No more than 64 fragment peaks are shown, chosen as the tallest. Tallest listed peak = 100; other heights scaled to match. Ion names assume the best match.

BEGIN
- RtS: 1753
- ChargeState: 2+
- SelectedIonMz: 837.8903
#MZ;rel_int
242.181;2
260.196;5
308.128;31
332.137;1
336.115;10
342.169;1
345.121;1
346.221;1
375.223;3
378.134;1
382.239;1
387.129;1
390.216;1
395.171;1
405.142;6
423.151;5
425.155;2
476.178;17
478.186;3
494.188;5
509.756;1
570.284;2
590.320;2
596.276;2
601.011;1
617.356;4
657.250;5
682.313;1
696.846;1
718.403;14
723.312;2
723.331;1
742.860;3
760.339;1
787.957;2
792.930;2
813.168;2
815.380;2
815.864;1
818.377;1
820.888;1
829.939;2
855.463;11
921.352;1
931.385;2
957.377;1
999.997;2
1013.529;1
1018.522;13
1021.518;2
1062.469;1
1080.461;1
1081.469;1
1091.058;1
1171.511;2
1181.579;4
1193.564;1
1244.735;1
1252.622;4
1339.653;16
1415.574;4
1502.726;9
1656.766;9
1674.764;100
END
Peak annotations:
y2 260.20
y3 375.22
y5 617.36
y6 718.40
y7 855.46
y8 1018.52
y8++ 509.76
y9 1181.58
y10 1252.62
y11 1339.65
y12 1502.73
b2 336.12
b3 423.15
b4 494.19
b5 657.25
b7 957.38
b9 1171.51
b11 1415.57
y12-H2O++ 742.86
b3-H2O 405.14
b4-H2O 476.18
a2 308.13
precursor 1674.76
Sequences that fit:
* (+57.02)-DYSAYYHTIEDLK [0.80]
* D(+57.02)YSAYYHTIEDLK [0.05]
The peaks do not settle the modification site.
Protein match: Keratin, type I cytoskeletal 17 (Krt17, Q9QWL7)
Location: 130-142
Species: Mus musculus
Measured neutral mass: 1673.766 Da

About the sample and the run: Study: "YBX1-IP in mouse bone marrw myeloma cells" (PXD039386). The sample derives from Mus musculus. The sample: material: bone marrow myeloma cells; treatment: immunoprecipitation with anti-YBX1 antibody; extract: YBX1 immunoprecipitate, in-gel trypsin digest. Peptides were generated by digestion with trypsin. The peptide ions were fragmented by CID; the mass spectrometer was Q Exactive HF.